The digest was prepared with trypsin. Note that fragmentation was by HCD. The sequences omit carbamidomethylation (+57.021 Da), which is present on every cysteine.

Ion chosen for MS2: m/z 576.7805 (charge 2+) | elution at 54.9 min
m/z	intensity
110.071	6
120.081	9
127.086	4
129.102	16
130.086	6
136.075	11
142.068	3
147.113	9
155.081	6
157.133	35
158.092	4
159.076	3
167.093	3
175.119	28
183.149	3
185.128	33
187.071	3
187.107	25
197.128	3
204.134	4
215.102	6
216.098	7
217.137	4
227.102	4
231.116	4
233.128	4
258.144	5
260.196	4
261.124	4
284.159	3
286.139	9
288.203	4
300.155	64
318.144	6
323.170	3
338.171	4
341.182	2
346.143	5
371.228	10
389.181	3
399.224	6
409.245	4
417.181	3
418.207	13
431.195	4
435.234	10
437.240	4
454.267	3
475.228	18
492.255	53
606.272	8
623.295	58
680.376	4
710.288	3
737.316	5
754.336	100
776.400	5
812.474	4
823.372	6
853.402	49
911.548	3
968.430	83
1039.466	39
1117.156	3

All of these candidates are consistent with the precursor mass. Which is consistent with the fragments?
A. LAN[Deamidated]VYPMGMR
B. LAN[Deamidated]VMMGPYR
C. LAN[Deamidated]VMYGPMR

B fits best.

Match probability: 99%
Fragment assignments:
ion	m/z
int(GP-CO)	127.086
immonium Y	136.075
int(GP)	155.081
a2	157.133
y1-NH3	158.092
int(AN[Deamidated]-CO)	159.076
y1	175.119
b2	185.128
int(AN[Deamidated])	187.071
int(N[Deamidated]V-CO)	187.107
int(N[Deamidated]V)	215.102
int(VM)	231.116
int(PY-CO)	233.128
int(PY)	261.124
int(AN[Deamidated]V)	286.139
b3	300.155
int(GPY)	318.144
int(N[Deamidated]VM)	346.143
a4	371.228
b4	399.224
int(AN[Deamidated]VM)	417.181
y3-NH3	418.207
y3	435.234
y4-NH3	475.228
y4	492.255
y5-NH3	606.272
y5	623.295
y6-NH3	737.316
y6	754.336
y7	853.402
y8	968.430
y9	1039.466